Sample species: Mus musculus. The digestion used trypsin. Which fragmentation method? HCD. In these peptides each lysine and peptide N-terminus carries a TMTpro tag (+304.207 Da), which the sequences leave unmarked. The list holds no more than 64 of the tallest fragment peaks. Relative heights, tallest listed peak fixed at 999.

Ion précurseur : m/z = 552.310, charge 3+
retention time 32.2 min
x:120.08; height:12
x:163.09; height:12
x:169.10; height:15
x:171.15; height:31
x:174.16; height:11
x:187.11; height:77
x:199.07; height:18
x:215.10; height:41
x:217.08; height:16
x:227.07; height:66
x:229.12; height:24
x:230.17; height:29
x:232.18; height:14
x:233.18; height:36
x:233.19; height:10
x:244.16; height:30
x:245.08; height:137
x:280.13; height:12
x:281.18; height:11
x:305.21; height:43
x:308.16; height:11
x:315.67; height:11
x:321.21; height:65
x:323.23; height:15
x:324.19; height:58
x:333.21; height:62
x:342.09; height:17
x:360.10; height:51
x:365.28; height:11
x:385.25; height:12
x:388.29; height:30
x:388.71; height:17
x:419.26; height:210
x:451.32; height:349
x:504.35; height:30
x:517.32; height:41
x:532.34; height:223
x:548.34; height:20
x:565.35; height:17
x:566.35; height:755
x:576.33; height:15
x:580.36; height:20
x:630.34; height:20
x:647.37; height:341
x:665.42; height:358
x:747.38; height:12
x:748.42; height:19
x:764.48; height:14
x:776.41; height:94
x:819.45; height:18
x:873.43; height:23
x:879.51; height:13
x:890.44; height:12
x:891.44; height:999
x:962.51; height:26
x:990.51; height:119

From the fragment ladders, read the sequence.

Charge 3+ and m/z 552.310 put the neutral mass of the precursor at 1653.908 Da.

Beginning at water plus a proton (19.018), read the y ions from the C-terminus:
y1 451.32: +432.30 = K(+304.21)
y2 566.35: +115.03 = D
y3 665.42: +99.07 = V
y4 764.48: +99.06 = V
y5 879.51: +115.03 = D
From: last y ion; to: whole peptide (MH+); difference: 775.41 = a stretch that the mass alone does not identify

b series read N-terminus first; origin at a proton (1.007):
b1 419.26: +418.25 = N with the terminal +304.21
b2 532.34: +113.08 = L/I
b3 647.37: +115.03 = D
b4 776.41: +129.04 = E
b5 891.44: +115.03 = D
b6 990.51: +99.07 = V
Between the last b ion and the whole peptide (MH+ - H2O): 646.39 = a stretch that the mass alone does not identify

The matched peptide is NLDEDVVDK, calculated mass 1653.907 Da. Telling L from I takes more than these masses.

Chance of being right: 0.99
Marked peaks:
mz,ion
891.44,b5
566.35,y2
665.42,y3
451.32,y1
647.37,b3
532.34,b2
419.26,b1
245.08,int DE
990.51,b6
776.41,b4
187.11,int DV-CO
227.07,int DE-H2O
333.21,y3(2+)
360.10,int DED
305.21,cleaved tag
215.10,int DV
504.35,a2
962.51,a6
229.12,int LD
873.43,b5-H2O
548.34,y2-H2O
630.34,b3-NH3
748.42,a4
342.09,int DED-H2O
217.08,int DE-CO
764.48,y4
879.51,y5